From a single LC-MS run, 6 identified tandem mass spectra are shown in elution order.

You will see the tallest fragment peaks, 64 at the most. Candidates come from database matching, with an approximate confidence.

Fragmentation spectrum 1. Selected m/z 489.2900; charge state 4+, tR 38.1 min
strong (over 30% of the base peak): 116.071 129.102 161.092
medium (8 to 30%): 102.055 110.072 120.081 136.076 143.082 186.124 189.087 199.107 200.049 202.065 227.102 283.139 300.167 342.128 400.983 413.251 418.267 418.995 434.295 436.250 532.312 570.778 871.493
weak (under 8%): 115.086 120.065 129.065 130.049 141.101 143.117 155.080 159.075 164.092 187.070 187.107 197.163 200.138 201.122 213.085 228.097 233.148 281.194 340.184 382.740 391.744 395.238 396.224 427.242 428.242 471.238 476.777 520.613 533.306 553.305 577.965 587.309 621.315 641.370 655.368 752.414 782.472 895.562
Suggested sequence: STGAAKAVGKVIPELNGKLT
Confidence: high
Next best: none close
Marked peaks:
| m/z | ion |
|---|---|
| 102.06 | y1-H2O |
| 120.07 | y1 |
| 161.09 | a2 |
| 189.09 | b2 |
| 201.12 | y4-NH3++ |
| 228.10 | b3-H2O |
| 233.15 | y2 |
| 300.17 | int. NGK |
| 340.18 | int. IPE |
| 413.25 | int. LNGK |
| 418.27 | y4 |
| 427.24 | b10-H2O++ |
| 436.25 | b10++ |
| 476.78 | b11-H2O++ |
| 532.31 | y5 |
| 533.31 | y10-H2O++ |
| 587.31 | b7 |
| 655.37 | b14++ |
| 871.49 | b10 |

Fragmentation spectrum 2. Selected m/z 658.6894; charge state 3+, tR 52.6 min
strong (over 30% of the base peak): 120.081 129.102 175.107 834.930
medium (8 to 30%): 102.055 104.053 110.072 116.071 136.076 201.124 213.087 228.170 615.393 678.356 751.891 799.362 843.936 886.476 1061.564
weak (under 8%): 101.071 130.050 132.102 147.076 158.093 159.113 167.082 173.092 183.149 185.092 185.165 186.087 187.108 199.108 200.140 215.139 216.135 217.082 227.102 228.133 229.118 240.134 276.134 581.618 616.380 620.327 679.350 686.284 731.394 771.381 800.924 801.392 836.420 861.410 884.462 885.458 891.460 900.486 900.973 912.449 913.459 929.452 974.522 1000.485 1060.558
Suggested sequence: VKAGFAGDDAPRAVFPSIVG
Confidence: high
Next best: none close
Marked peaks:
| m/z | ion |
|---|---|
| 120.08 | imm(F) |
| 175.11 | y2 |
| 228.17 | b2 |
| 276.13 | int. AGF |
| 678.36 | b14++ |
| 751.89 | b15++ |
| 834.93 | b17-H2O++ |
| 843.94 | b17++ |
| 861.41 | b9 |

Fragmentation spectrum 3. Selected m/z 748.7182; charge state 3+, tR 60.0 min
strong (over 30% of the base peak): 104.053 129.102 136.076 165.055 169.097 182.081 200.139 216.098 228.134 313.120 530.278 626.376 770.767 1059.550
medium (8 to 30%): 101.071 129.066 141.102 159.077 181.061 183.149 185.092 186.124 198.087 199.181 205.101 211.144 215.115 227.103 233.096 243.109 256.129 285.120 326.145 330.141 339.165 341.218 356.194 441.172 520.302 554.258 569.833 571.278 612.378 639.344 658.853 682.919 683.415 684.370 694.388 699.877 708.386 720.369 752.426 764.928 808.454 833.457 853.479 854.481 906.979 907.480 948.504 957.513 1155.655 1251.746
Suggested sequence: IDIRKDLYANNVLSGGTTMY
Confidence: high
Next best: none close
Marked peaks:
| m/z | ion |
|---|---|
| 104.05 | imm(M) |
| 136.08 | imm(Y) |
| 182.08 | y1 |
| 198.09 | int. GGT-H2O |
| 216.10 | int. GGT |
| 313.12 | y2 |
| 658.85 | b11++ |
| 699.88 | b12-NH3++ |
| 708.39 | b12++ |
| 764.93 | b13++ |
| 906.98 | b17-H2O++ |
| 907.48 | b17-NH3++ |
| 957.51 | b18-H2O++ |

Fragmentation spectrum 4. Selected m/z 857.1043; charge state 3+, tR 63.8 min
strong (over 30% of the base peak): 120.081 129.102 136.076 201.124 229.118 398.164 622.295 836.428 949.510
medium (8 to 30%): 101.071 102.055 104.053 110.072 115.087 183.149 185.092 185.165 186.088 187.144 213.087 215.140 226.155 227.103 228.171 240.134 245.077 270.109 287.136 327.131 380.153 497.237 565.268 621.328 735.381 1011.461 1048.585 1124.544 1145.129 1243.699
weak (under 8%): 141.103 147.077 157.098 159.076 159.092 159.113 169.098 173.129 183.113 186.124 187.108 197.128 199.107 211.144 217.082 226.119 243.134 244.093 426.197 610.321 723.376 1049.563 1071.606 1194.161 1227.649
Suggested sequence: SSSLEKSYELPDGQVITIGNERF
Confidence: high
Next best: none close
Marked peaks:
| m/z | ion |
|---|---|
| 101.07 | imm(Q) |
| 102.06 | imm(E) |
| 120.08 | imm(F) |
| 136.08 | imm(Y) |
| 147.08 | a2 |
| 226.12 | y3++ |
| 244.09 | b3-H2O |
| 270.11 | int. PDG |
| 497.24 | b9-H2O++ |
| 565.27 | y4 |
| 610.32 | int. PDGQVI |
| 622.30 | y5 |
| 723.38 | y13++ |
| 735.38 | y6 |
| 836.43 | y7 |
| 949.51 | y8 |
| 1011.46 | b9 |
| 1048.59 | y9 |
| 1124.54 | b10 |

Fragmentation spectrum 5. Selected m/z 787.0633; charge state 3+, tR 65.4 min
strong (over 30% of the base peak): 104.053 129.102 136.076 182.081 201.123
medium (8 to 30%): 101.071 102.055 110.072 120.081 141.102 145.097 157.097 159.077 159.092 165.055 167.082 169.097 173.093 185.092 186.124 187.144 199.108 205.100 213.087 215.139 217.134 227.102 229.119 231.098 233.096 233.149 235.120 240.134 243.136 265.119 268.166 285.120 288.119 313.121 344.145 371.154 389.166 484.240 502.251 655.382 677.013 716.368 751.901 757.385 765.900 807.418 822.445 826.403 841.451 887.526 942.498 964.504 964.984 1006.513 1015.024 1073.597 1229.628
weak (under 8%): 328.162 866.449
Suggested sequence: DIDIRKDLYANNVLSGGTTMY
Confidence: high
Next best: none close
Marked peaks:
| m/z | ion |
|---|---|
| 104.05 | imm(M) |
| 136.08 | imm(Y) |
| 182.08 | y1 |
| 201.12 | a2 |
| 229.12 | b2 |
| 313.12 | y2 |
| 328.16 | int. NNV |
| 344.15 | b3 |
| 716.37 | b12++ |
| 757.39 | b13-NH3++ |
| 765.90 | b13++ |
| 822.45 | b14++ |
| 964.50 | b18-H2O++ |
| 964.98 | b18-NH3++ |
| 1015.02 | b19-H2O++ |

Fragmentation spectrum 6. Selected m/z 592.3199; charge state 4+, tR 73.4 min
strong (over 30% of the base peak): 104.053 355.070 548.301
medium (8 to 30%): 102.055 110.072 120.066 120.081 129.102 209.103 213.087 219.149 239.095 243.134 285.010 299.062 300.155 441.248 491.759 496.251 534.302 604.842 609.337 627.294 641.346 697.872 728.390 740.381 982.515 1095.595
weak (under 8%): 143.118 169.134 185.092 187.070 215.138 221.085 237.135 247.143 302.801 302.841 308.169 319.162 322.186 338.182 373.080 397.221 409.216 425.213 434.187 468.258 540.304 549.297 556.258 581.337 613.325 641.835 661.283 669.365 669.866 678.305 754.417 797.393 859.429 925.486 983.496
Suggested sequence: AKVIHDNFGIIEGLMSTVHAIT
Confidence: very high
Next best: none close
Marked peaks:
| m/z | ion |
|---|---|
| 102.06 | y1-H2O |
| 104.05 | imm(M) |
| 110.07 | imm(H) |
| 120.07 | y1 |
| 120.08 | imm(F) |
| 187.07 | int. EG |
| 209.10 | int. HA |
| 215.14 | y2-H2O |
| 237.14 | int. VH |
| 243.13 | int. IE |
| 300.16 | int. IEG |
| 308.17 | int. VHA |
| 322.19 | int. HAI |
| 338.18 | int. TVH |
| 409.22 | int. TVHA |
| 425.21 | int. STVH |
| 441.25 | y4 |
| 491.76 | b9++ |
| 540.30 | y5 |
| 548.30 | b10++ |
| 604.84 | b11++ |
| 669.37 | b12++ |
| 669.87 | b12++ M+1 |
| 697.87 | b13++ |
| 728.39 | y7 |
| 754.42 | b14++ |
| 859.43 | y8 |
| 925.49 | b8 |
| 982.52 | b9 |
| 1095.60 | b10 |

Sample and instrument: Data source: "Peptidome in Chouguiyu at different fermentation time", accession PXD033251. The sample was taken from Siniperca chuatsi. The study profiles the peptidome of Chouguiyu, a traditional fermented mandarin fish, after 0, 4 and 8 days of fermentation, with three samples per time point. It aims to identify ACE inhibitory peptides, their precursor proteins, and the microbes whose proteases may form them. Conditions of this sample: material: fermented fish (Chouguiyu); treatment: spontaneous fermentation; time: 8 days fermentation; extract: peptide extract (0.01 M HCl, ethanol deproteinised). Protease treatment was omitted before the peptides were measured. These are HCD spectra acquired on Q Exactive HF.